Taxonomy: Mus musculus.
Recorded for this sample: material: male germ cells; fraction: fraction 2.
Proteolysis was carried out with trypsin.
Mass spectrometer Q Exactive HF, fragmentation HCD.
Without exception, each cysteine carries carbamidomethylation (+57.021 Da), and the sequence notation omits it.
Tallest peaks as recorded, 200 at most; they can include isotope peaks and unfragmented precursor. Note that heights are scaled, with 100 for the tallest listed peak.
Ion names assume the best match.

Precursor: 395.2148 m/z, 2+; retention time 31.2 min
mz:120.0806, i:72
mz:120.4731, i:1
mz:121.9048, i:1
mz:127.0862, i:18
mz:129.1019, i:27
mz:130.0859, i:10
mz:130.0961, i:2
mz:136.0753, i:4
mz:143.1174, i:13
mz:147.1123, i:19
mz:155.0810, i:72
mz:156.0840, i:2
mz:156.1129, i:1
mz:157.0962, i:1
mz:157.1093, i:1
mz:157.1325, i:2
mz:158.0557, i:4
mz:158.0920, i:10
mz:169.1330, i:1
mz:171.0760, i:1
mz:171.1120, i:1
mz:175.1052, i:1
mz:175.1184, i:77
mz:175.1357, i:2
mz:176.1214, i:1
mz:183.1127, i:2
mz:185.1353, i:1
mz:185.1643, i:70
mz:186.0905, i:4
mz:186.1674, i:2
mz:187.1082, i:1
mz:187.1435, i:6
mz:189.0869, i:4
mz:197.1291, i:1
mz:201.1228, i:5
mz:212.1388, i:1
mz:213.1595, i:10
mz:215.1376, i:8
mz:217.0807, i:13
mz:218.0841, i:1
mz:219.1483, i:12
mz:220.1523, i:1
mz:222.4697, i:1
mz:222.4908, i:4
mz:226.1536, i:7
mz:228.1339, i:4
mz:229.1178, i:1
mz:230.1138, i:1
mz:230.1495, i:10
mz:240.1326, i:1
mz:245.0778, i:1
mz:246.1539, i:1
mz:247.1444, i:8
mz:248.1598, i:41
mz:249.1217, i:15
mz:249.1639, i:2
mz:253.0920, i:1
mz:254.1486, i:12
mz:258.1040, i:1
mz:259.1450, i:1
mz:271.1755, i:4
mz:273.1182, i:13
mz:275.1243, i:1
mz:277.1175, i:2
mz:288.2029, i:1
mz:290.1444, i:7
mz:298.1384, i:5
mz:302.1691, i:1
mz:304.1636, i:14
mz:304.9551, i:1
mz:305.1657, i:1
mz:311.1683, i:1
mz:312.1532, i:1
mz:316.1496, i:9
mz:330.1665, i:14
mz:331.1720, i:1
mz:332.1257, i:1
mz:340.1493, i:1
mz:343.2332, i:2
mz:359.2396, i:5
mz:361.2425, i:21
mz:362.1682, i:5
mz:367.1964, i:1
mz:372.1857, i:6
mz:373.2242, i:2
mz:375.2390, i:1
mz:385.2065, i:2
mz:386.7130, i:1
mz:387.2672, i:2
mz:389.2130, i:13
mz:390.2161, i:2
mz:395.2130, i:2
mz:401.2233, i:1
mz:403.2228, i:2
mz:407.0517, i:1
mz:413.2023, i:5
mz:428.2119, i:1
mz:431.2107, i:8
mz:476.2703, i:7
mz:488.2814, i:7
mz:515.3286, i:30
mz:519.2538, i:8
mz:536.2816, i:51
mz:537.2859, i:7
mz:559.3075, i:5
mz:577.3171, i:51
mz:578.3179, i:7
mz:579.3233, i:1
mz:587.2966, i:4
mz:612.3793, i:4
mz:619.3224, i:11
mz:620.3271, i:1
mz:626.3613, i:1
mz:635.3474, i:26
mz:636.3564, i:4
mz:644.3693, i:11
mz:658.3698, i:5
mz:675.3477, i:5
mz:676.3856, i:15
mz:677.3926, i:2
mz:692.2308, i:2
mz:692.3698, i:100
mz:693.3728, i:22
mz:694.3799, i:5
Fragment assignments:
175.1184 → y1
290.1444 → y2
389.2130 → y3
536.2816 → y4
635.3474 → y5
692.3698 → y6
155.0810 → b2
254.1486 → b3
157.1093 → y1-H2O
158.0920 → y1-NH3
273.1182 → y2-NH3
372.1857 → y3-NH3
519.2538 → y4-NH3
675.3477 → y6-NH3
127.0862 → a2
226.1536 → a3
395.2130 → p 2+
129.1019 → GV-CO internal
157.0962 → GV internal
219.1483 → VF-CO internal
247.1444 → VF internal
304.1636 → GVF internal
362.1682 → FVD internal
120.0806 → Imm-F
156.0840 → b2 isotope
176.1214 → y1 isotope
220.1523 → VF-CO internal isotope
305.1657 → GVF internal isotope
390.2161 → y3 isotope
537.2859 → y4 isotope
636.3564 → y5 isotope
693.3728 → y6 isotope
694.3799 → y6 2nd isotope
Peptide call: PGVFVDR
Probability correct: 0.99
PTMs: none
Molecular formula: C36H56N10O10
Calculated mass: 788.4181 Da
Precursor mass error: -3.8 ppm
Cleavages seen: 6 of 6
Protein match: Nuclear valosin-containing protein-like (Nvl, Q9DBY8)
Protein's organism: Mus musculus
Measured neutral mass: 788.415 Da